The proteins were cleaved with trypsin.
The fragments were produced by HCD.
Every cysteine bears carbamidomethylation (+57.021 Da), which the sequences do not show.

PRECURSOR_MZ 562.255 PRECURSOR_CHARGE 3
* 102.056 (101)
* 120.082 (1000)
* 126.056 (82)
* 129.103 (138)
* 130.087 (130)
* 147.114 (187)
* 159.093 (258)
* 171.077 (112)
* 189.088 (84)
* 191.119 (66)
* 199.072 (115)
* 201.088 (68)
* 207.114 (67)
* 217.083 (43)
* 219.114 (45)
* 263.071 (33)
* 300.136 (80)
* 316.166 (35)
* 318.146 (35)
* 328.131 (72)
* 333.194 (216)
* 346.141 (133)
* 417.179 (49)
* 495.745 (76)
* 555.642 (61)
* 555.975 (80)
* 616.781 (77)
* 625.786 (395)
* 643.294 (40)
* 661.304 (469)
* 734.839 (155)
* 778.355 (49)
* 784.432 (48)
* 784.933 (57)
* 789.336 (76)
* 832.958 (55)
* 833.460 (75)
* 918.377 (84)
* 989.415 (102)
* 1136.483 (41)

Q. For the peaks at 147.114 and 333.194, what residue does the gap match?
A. The distance between the peaks is 186.080, which fits the residue mass of tryptophan (W), 186.079.

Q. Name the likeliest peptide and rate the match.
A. ESFAEMNRGSNEWK 99%

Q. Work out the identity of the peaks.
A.
102.056,a1
120.082,Imm-F
129.103,y1-H2O
130.087,y1-NH3
147.114,y1
159.093,Imm-W
189.088,a2
191.119,int. FA-CO
199.072,b2-H2O
201.088,int. AE
217.083,b2
219.114,int. FA
316.166,y2-NH3
333.194,y2
346.141,b3-H2O
417.179,b4-H2O
495.745,y8(2+)
616.781,y10-H2O(2+)
625.786,y10(2+)
661.304,y11(2+)
734.839,y12(2+)
778.355,y13(2+)

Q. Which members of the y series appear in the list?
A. y1, y2, y8, y10, y11, y12 and y13.

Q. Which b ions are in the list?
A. b2.